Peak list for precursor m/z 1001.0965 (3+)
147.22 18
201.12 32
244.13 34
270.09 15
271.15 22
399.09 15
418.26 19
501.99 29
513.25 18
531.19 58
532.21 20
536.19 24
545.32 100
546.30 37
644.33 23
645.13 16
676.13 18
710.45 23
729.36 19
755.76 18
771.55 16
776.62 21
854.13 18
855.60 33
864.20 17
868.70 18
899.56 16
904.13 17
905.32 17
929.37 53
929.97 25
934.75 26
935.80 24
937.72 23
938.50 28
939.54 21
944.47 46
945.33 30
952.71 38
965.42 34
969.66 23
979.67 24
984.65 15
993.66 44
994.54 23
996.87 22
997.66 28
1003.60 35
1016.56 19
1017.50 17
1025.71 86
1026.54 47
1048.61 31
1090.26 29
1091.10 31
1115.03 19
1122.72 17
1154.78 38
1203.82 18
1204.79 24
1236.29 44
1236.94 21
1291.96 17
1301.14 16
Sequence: [Acetyl]-ASSNEYEEGPGERESGYDPNM[Oxidation]VPDSVK
Confidence: 90%
Modified residues: acetylation on the N-terminus and oxidation on M21 | Theoretical neutral mass: 3000.2567 Da | Precursor mass error: +3.7 ppm | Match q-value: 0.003
Fragment ions: y1+ 147.22, b2+ 201.12, b3-H2O+ 270.09, y9++ 501.99, b5-H2O+ 513.25, b5+ 531.19, b5+ isotope 532.21, y5+ 545.32, y5+ isotope 546.30, y6+ 644.33, y15++ 855.60, y8+ 905.32, y18++ 996.87, y19-H2O++ 1016.56, y19++ 1025.71, y20++ 1090.26, y21++ 1154.78, y22++ 1236.29

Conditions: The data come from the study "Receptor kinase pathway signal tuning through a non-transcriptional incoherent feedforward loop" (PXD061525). The sample material stems from Arabidopsis thaliana. Conditions of this sample: treatment: CLE45 peptide; material: seedlings; dose: 20 nM; time: 2 h treatment; extract: anti-GFP immunoprecipitate, MAKR5 gel band 60-100 kDa. The digest was prepared with trypsin. MS instrument: Orbitrap Fusion. Expect fragment mass errors of up to 0.5 m/z.